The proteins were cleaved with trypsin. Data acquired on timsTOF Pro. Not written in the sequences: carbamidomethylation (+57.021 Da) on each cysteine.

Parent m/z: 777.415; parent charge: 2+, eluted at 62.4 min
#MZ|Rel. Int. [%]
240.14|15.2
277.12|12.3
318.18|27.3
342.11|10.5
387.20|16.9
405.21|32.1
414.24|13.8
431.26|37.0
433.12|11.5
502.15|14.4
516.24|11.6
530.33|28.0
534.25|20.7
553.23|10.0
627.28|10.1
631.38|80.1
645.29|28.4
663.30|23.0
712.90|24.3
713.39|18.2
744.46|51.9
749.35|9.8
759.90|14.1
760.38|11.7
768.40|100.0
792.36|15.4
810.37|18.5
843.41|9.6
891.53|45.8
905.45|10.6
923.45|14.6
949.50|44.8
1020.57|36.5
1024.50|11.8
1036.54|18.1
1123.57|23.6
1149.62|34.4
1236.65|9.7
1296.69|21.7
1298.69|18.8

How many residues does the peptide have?
Peptide length = 13 residues.

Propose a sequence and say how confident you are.
EKFEEFITVINGK - confident, 99%

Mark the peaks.
318.18 (y3 +NGK) | 431.26 (y4 +I) | 530.33 (y5 +V) | 631.38 (y6 +T) | 744.46 (y7 +I) | 891.53 (y8 +F) | 1020.57 (y9 +E) | 1149.62 (y10 +E) | 1296.69 (y11 +F) | 712.90 (y12(2+) +K) | 405.21 (b3 +EKF) | 534.25 (b4 +E) | 663.30 (b5 +E) | 810.37 (b6 +F) | 923.45 (b7 +I) | 1024.50 (b8 +T) | 1123.57 (b9 +V) | 1236.65 (b10 +I) | 414.24 (y4-NH3) | 240.14 (b2-H2O) | 387.20 (b3-H2O) | 516.24 (b4-H2O) | 645.29 (b5-H2O) | 792.36 (b6-H2O) | 905.45 (b7-H2O) | 768.40 (precursor-H2O(2+)) | 277.12 (internal FE) | 553.23 (internal FEEF)

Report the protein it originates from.
26S proteasome non-ATPase regulatory subunit 4 (EDS130_LOCUS21575, A0A813V096, Adineta ricciae), residues 149 to 161 (other genes whose proteins hold it: 7).

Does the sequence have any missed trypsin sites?
1 (after K2).

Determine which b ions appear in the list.
b3, b4, b5, b6, b7, b8, b9 and b10.

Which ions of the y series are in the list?
y3, y4, y5, y6, y7, y8, y9, y10, y11 and y12.